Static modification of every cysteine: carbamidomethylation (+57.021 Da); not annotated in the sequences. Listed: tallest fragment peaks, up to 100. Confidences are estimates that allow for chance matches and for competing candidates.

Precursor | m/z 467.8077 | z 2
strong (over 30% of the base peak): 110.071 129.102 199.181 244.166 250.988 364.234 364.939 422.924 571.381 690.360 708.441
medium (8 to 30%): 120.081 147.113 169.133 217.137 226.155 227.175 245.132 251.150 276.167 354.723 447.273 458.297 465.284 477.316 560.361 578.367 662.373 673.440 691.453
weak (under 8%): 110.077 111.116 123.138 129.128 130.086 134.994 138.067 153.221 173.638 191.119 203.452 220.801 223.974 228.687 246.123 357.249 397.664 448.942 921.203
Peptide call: LLHLTLPK
Chance of being right: 99%
Runners-up: none found
PTMs: none; Error: -0.3 ppm; Intensity explained: 64%; Bonds covered: 6 of 7; Taxon: Homo sapiens; Residues whose order the peaks leave open: none
Interpreted peaks:
y1 147.113
y2 244.166
y3 357.249
y4 458.297
y5 571.381
y6 708.441
y6^2 354.723
b2 227.175
b3 364.234
b4 477.316
b5 578.367
b6 691.453
y1-H2O 129.102
y1-NH3 130.086
y2-H2O 226.155
b5-H2O 560.361
b6-H2O 673.440
a2 199.181
int. LH 251.150
int. LHLT 465.284
imm. H 110.071

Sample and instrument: The sample under study is from Homo sapiens. Fragmentation type: HCD.